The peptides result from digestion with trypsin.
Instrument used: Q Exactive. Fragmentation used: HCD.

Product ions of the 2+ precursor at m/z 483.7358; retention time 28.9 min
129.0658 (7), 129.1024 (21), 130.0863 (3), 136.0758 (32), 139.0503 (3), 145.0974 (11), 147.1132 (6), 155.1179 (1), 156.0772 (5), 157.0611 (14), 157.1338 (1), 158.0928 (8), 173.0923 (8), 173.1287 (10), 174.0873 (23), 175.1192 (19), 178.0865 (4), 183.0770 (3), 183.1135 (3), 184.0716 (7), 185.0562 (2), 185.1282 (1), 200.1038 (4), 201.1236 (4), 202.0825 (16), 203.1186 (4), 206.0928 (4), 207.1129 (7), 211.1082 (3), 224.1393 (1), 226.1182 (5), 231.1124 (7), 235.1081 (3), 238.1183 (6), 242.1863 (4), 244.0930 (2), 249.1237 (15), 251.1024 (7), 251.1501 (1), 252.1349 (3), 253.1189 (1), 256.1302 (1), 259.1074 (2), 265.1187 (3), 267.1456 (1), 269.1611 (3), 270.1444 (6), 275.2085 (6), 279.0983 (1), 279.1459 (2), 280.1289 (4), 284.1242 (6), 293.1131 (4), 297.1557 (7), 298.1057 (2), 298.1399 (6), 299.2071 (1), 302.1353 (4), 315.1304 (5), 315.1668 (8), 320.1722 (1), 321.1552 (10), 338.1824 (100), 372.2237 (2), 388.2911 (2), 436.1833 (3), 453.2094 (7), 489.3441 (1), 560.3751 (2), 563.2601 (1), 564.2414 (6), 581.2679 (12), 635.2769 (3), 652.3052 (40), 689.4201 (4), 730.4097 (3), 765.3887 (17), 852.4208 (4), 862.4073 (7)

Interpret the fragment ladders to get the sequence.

The neutral mass calculated from the precursor m/z 483.7358 and charge 2+ is 965.457 Da.

Here is the y series, read from the C-terminus and starting from water plus a proton (19.018):
y1 175.1192: +156.1014 = R
y2 338.1824: +163.0632 = Y
y3 453.2094: +115.0270 = D
y4 581.2679: +128.0585 = Q
y5 652.3052: +71.0373 = A
y6 765.3887: +113.0835 = L/I
y7 852.4208: +87.0321 = S
Interval from the last y ion to the full peptide (MH+): 114.04 = N

b series, read from the N-terminus, starting from a proton (1.007):
b2 202.0825: +201.0752 = possibly N + S (order not shown)
b3 315.1668: +113.0843 = L/I

NSLAQDYR, calculated mass 965.457 Da, is the peptide that was matched. These steps cannot tell L from I.

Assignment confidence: almost certain, 99%
Fragment matches: immonium Y at 136.0758, LA-CO internal at 157.1338, y1-NH3 at 158.0928, SL-CO internal at 173.1287, a2 at 174.0873, y1 at 175.1192, SL-H2O internal at 183.1135, b2-H2O at 184.0716, b2-NH3 at 185.0562, LA internal at 185.1282, AQ internal at 200.1038, SL internal at 201.1236, b2 at 202.0825, QD internal at 244.0930, DY-CO internal at 251.1024, DY internal at 279.0983, b3-H2O at 297.1557, b3-NH3 at 298.1399, AQD internal at 315.1304, b3 at 315.1668, y2-H2O at 320.1722, y2-NH3 at 321.1552, y2 at 338.1824, y3-NH3 at 436.1833, y3 at 453.2094, y4-H2O at 563.2601, y4-NH3 at 564.2414, y4 at 581.2679, y5-NH3 at 635.2769, y5 at 652.3052, y6 at 765.3887, y7 at 852.4208